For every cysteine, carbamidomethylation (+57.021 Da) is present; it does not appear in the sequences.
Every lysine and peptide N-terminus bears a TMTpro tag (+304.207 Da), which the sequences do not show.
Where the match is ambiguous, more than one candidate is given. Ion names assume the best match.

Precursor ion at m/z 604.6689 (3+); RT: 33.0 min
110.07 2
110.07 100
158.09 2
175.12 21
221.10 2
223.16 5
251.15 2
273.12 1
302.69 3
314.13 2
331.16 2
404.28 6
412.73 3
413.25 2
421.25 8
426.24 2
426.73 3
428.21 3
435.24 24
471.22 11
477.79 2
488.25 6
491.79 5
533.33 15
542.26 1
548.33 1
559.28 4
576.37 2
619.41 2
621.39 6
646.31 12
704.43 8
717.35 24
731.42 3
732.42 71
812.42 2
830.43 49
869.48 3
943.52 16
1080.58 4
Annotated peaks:
| m/z | ion |
|---|---|
| 175.12 | y1 |
| 488.25 | y4 |
| 559.28 | y5 |
| 646.31 | y6 |
| 717.35 | y7 |
| 830.43 | y8 |
| 943.52 | y9 |
| 1080.58 | y10 |
| 404.28 | b1 |
| 533.33 | b2 |
| 732.42 | b4 |
| 869.48 | b5 |
| 435.24 | b5 2+ |
| 491.79 | b6 2+ |
| 548.33 | b7 2+ |
| 158.09 | y1-NH3 |
| 273.12 | y2-NH3 |
| 471.22 | y4-NH3 |
| 542.26 | y5-NH3 |
| 812.42 | y8-H2O |
| 426.24 | b5-H2O 2+ |
| 426.73 | b5-NH3 2+ |
| 576.37 | a3 |
| 704.43 | a4 |
| 223.16 | internal HI-CO |
| 251.15 | internal HI |
| 314.13 | internal PTD |
| 110.07 | imm H |
Peptide: VEAQHILASAPTDR - 0.99
Mods: only the fixed ones; Theoretical neutral mass: 1810.9862 Da; Share of listed intensity explained: 91%; Bonds covered: 10 of 13; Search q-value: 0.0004; Protein: Pyrroline-5-carboxylate reductase 3 (PYCR3, Q53H96); Protein positions: 33-46; Taxon: Homo sapiens; Order not shown by the fragments: A3-Q4, P11-D13

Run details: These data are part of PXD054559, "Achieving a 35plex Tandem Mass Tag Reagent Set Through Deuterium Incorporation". The analysed material came from Homo sapiens. Recorded for this sample: material: cells. Digestion enzyme: trypsin. Tandem mass spectra were obtained by HCD.